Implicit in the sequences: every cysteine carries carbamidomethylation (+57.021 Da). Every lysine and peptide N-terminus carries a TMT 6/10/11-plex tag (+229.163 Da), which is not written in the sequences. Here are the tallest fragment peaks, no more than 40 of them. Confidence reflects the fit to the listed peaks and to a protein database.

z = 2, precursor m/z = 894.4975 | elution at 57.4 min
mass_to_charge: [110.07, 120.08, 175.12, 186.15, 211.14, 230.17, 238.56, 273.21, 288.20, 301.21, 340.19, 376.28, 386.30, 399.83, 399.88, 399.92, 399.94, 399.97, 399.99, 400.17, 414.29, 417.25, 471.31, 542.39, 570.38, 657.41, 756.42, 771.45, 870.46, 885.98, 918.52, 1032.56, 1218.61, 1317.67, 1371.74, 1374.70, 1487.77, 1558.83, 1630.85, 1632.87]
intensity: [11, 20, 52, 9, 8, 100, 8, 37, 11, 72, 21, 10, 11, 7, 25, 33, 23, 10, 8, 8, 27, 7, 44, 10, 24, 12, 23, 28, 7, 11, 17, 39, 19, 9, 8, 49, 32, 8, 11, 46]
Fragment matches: y1 (175.12); y3 (417.25); y6 (756.42); y7 (870.46); y10 (1218.61); y11 (1317.67); y12 (1374.70); y13 (1487.77); b1 (301.21); b2 (414.29); b3 (471.31); b4 (570.38); b5 (657.41); b6 (771.45); b7 (918.52); b8 (1032.56); b11 (1371.74); a1 (273.21); a2 (386.30); a4 (542.39); prec-NH3++ (885.98); internal PL (211.14); internal PLQ[Deamidated] (340.19); immonium F (120.08); cleaved tag (230.17)
Rank 1: AIGVSNFNPLQ[Deamidated]IER, 95%
Chemical formula: C77[13C]4H131N20[15N]O24
Theoretical neutral mass: 1786.9780 Da
Mass error: +1.3 ppm
Backbone bonds with an ion: 10 of 13
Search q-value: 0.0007

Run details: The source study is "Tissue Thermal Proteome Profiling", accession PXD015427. The biological source of the sample is Rattus norvegicus. The proteins were cleaved with trypsin. Run on Q Exactive, fragmented with HCD.